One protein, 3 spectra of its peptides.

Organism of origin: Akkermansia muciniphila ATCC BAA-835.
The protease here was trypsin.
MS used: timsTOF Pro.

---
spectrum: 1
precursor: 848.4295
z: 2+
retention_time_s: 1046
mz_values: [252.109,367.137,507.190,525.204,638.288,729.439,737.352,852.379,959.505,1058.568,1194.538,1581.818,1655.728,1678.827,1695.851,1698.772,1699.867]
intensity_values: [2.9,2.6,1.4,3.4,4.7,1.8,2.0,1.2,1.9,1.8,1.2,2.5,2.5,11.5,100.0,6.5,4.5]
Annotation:
  252.11 b2
  367.14 b3
  507.19 b5-18
  525.20 b5
  638.29 b6
  729.44 y6
  737.35 b7
  852.38 b8
  959.51 y8
  1058.57 y9
  1194.54 b11
  1581.82 y14
  1695.85 precursor
Peptide candidates:
  NHDSAIVDDVQILEK (0.99)

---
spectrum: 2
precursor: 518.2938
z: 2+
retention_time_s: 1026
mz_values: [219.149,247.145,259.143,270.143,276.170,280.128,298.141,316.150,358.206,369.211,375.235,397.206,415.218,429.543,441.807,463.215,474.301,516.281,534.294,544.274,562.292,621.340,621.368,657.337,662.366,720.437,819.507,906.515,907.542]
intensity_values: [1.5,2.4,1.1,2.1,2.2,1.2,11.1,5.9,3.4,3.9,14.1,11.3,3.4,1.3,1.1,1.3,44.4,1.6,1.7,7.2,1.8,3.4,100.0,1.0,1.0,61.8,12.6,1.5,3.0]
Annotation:
  219.15 internal-VF-28
  247.15 internal-VF
  259.14 y2-17
  276.17 y2
  298.14 b3-18
  316.15 b3
  358.21 y3-17
  375.24 y3
  397.21 b4-18
  415.22 b4
  474.30 y4
  534.29 a5
  544.27 b5-18
  562.29 b5
  621.37 y5
  720.44 y6
  819.51 y7
Peptide candidates:
  ESVVFVVTR (0.99)

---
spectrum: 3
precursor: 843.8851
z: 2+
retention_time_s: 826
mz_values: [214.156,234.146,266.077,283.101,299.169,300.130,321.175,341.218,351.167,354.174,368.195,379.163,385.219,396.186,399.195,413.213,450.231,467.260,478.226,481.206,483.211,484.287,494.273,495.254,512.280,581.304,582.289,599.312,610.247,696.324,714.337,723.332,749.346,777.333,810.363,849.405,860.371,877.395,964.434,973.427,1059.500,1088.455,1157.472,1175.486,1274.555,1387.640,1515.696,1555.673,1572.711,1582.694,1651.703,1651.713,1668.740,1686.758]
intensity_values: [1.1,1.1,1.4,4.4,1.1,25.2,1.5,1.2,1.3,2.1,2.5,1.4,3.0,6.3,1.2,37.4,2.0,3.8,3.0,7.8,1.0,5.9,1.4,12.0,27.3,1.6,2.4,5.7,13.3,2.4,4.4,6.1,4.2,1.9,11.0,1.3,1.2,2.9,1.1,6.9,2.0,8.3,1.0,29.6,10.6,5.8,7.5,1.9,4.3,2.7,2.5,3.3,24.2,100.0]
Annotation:
  234.15 y2
  283.10 b3-17
  299.17 internal-GQL
  300.13 b3
  321.18 y3
  341.22 internal-QLV
  385.22 a4
  396.19 b4-17
  413.21 b4
  481.21 y4
  484.29 a5
  494.27 b5-18
  495.25 b5-17
  512.28 b5
  581.30 b6-18
  582.29 b6-17
  599.31 b6
  610.25 y5
  696.32 b7-18
  714.34 b7
  723.33 y6
  749.35 y13-18^2+
  810.36 y7
  849.41 a8
  860.37 b8-17
  877.40 b8
  964.43 b9
  973.43 y8
  1059.50 b10-18
  1088.46 y9
  1157.47 y10-18
  1175.49 y10
  1274.56 y11
  1387.64 y12
  1515.70 y13
  1555.67 y14-17
  1572.71 y14
  1686.76 precursor
Peptide candidates:
  NGQLVSDYSIEC(+57.02)SSK (0.99)

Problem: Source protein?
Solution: Uncharacterized protein (Amuc_1144, B2UR85).

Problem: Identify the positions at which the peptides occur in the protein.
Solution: NHDSAIVDDVQILEK (30-44), ESVVFVVTR (91-99), NGQLVSDYSIECSSK (142-156).

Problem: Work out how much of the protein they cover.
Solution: covered=39; length=192 residues; coverage=20%